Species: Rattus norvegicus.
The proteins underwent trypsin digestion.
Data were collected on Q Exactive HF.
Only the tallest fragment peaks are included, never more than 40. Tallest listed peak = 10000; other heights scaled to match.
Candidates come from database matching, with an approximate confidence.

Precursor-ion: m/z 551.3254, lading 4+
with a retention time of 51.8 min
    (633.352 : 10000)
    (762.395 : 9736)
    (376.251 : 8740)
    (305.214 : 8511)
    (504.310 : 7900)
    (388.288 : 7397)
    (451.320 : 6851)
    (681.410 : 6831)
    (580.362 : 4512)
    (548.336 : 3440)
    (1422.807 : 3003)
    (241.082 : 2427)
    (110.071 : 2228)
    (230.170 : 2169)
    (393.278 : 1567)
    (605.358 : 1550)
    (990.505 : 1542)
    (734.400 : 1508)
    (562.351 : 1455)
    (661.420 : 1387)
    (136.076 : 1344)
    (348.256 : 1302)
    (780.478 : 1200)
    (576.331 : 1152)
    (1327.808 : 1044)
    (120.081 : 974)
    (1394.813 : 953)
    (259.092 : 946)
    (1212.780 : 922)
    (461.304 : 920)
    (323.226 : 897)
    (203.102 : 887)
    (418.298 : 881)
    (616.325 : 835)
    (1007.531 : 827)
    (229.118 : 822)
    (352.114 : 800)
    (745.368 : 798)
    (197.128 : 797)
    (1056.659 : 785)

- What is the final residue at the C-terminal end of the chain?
  Lysine, i.e. K.

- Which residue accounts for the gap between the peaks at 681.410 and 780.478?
  Delta = 99.068; match: valine (V) (residue mass 99.068).

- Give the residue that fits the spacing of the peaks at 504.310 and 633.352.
  The gap is 129.042, which matches glutamate (E), residue mass 129.043.

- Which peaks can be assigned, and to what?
  229.118 is internal-LD; 241.082 is internal-EE-18; 259.092 is internal-EE; 305.214 is whole tag; 348.256 is a1; 376.251 is b1; 451.320 is y1; 504.310 is b2; 548.336 is internal-DK[+304.2071]; 562.351 is y2-18; 580.362 is y2; 605.358 is a3; 616.325 is b3-17; 633.352 is b3; 661.420 is internal-LDK[+304.2071]; 681.410 is y3; 734.400 is a4; 745.368 is b4-17; 762.395 is b4; 780.478 is y4; 990.505 is b6; 1212.780 is y5; 1327.808 is y6; 1394.813 is a7; 1422.807 is b7

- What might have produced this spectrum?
  [+304.2071]-AQEELDK[+304.2071]VTEK[+304.2071]
Reliability: 0.99